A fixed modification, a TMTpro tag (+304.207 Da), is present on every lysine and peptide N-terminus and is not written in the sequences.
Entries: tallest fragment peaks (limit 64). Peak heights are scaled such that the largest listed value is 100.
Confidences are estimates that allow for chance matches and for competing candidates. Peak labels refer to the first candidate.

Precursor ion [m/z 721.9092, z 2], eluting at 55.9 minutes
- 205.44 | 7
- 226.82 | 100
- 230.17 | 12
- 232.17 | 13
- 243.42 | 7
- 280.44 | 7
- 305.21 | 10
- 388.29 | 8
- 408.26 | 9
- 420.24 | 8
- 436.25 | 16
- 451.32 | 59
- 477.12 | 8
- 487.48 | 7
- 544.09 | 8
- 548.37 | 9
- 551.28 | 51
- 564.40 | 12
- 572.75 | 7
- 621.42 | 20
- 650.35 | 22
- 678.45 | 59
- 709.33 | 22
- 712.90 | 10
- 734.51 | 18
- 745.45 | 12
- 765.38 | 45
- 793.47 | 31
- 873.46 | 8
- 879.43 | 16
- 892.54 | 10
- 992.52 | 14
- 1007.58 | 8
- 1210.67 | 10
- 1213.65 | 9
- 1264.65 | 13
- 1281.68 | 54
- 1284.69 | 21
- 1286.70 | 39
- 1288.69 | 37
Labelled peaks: 451.32 [y1], 564.40 [y2], 621.42 [y3], 678.45 [y4], 793.47 [y5], 892.54 [y6], 1007.58 [y7], 436.25 [b1], 551.28 [b2], 650.35 [b3], 765.38 [b4], 879.43 [b6], 408.26 [a1], 712.90 [precursor-H2O++], 305.21 [whole tag]
Rank 1: MDVN[+0.9840]GGIK (0.99)
Calculated mass: 1441.8096 Da; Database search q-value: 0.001; Source protein: Cell wall surface anchor family protein (Bd1334, Q6MNC5); Protein's organism: Bdellovibrio bacteriovorus; Observed mass: 1441.804 Da; Residues the ladder does not order: none

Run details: Digestion was done with trypsin. Tandem mass spectra were obtained on Orbitrap Fusion Lumos.